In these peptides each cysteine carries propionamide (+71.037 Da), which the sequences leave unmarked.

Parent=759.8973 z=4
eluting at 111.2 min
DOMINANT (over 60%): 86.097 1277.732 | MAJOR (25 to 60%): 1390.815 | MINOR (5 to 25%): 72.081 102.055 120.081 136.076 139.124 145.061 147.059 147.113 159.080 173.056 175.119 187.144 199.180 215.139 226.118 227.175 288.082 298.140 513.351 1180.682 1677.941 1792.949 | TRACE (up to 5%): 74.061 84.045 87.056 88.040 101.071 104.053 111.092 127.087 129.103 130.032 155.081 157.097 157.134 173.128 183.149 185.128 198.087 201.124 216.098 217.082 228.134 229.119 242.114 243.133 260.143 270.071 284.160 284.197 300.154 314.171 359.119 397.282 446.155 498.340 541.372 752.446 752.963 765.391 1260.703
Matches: {"DGN(deam)ASGTTLLEALDCILPPTRPTDKPLR": "90%"}
Mods: deamidation on N3 | Precursor error: +0.1 ppm | Explained intensity: 73% | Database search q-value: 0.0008 | Measured neutral mass: 3035.560 Da
Fragment annotation: y1 175.119, y4 513.351, y10 1180.682, y11 1277.732, y12 1390.815, y13++ 752.446, y14 1677.941, y15 1792.949, b2 173.056, b3 288.082, b4 359.119, b5 446.155, y11-NH3 1260.703, b3-H2O 270.071, a1 88.040, a2 145.061, internal AL-CO 157.134, internal AL 185.128, internal TL-CO 187.144, internal ASG-H2O 198.087, internal LL-CO 199.180, internal LD-CO 201.124, internal TL 215.139, internal ASG 216.098, internal TD 217.082, internal LL 227.175, internal LD 229.119, internal LE 243.133, internal ALD 300.154, internal LEA 314.171, imm T 74.061, imm E-H2O 84.045, imm L/I 86.097, imm E 102.055

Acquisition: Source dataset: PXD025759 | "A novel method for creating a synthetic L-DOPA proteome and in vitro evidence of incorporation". Origin (species): Homo sapiens. Recorded for this sample: strain: SH-SY5Y; material: cell lysate tryptic digest (pooled, untreated cells); treatment: none (unconverted control digest); dose: none. Enzyme used for proteolysis: trypsin. Run on Q Exactive.